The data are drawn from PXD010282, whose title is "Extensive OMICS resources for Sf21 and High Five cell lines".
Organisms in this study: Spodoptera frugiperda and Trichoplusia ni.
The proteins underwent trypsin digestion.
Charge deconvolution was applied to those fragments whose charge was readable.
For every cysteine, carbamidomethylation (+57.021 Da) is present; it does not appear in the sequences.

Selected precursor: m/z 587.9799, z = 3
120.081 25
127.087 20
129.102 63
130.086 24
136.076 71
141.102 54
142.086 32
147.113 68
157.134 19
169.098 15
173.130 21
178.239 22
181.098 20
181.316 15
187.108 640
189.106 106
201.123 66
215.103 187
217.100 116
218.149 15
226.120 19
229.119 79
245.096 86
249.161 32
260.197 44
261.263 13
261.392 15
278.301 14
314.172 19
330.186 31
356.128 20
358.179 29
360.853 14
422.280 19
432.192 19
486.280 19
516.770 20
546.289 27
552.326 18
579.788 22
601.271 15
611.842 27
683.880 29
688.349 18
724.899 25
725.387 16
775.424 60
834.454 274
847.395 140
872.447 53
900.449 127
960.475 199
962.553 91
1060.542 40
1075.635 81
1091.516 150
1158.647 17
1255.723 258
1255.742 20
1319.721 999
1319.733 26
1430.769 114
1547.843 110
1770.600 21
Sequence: DVVEPM[Oxidation]LKPQWYIK
Assignment confidence: 99%
Modifications: oxidation on M6
Matched intensity: 69%
Bond coverage: 9 of 13
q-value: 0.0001
Measured neutral mass: 1760.918 Da
Residues the ladder does not order: D1-V2, P9-Y12
Assigned peaks: 147.113 y1+, 260.197 y2+, 834.454 y6+, 962.553 y7+, 1075.635 y8+, 611.842 y9++, 1319.721 y10+, 1547.843 y12+, 215.103 b2+, 314.172 b3+, 129.102 y1-H2O+, 130.086 y1-NH3+, 1255.723 y10-CH4SO+, 1430.769 y11-H2O+, 187.108 a2+, 201.123 internal-VE-CO, 217.100 internal-PM[Oxidation]-CO, 226.120 internal-PQ, 229.119 internal-VE, 245.096 internal-PM[Oxidation], 358.179 internal-PM[Oxidation]L, 486.280 internal-PM[Oxidation]LK, 688.349 internal-PQWYI, 136.076 imm(Y)